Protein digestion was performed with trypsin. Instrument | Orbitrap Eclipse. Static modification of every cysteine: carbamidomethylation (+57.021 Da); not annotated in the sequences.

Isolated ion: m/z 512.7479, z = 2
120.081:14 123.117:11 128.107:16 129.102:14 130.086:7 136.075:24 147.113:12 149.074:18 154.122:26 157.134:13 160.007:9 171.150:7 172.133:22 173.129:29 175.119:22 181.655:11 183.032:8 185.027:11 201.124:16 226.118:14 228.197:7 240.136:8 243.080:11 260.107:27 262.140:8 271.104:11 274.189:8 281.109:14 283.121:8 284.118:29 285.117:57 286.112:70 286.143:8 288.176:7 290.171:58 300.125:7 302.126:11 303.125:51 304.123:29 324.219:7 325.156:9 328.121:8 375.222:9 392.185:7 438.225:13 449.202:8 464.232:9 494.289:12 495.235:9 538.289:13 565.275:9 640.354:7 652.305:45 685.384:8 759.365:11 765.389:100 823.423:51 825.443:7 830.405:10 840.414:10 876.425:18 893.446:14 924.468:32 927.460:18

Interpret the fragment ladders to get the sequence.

Precursor neutral mass is 1023.481 Da (m/z 512.7479, charge state 2+).

y ladder, read from the C-terminal end, beginning with water plus a proton (19.018):
y1 175.119: +156.101 = R
y 565.275: +390.156 = a gap, left open
y 652.305: +87.030 = S
y 765.389: +113.084 = L/I
y 893.446: +128.057 = Q
Step from the last y ion to MH+: 131.04 = M

The steps fix MQLS<390.156>R, where a mass stands for residues that they leave open. L = Leu or Ile.

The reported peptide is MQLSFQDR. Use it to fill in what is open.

390.156: FQD, 390.154 by calculation
Its calculated mass is 1023.481 Da, and the precursor gives 1023.481.

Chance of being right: 99%
Fragment ions: 120.081 [F immonium], 175.119 [y1], 243.080 [b2-NH3], 260.107 [b2], 438.225 [y7-H2O(2+)], 565.275 [y4], 652.305 [y5], 765.389 [y6], 876.425 [y7-NH3], 893.446 [y7]